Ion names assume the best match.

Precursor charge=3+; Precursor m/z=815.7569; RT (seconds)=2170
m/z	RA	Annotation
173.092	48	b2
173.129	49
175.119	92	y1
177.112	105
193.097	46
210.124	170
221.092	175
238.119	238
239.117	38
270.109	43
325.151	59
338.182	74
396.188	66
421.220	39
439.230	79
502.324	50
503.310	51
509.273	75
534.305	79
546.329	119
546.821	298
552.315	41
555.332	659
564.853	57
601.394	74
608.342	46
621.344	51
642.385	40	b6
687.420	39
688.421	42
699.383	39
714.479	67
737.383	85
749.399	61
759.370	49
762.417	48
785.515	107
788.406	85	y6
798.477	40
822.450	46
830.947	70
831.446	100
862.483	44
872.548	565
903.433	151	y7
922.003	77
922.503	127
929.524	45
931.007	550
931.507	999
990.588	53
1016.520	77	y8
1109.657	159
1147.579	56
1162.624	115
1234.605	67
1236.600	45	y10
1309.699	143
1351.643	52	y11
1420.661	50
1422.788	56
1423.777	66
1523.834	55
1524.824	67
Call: TALDKLPQQVDGYLN[+0.9840]ALNWER
Confidence in the match: 75%

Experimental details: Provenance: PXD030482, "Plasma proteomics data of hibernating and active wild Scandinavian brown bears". The biological material was derived from Ursus arctos arctos. Protease: trypsin. Spectra were acquired by HCD fragmentation; the instrument was Q Exactive HF.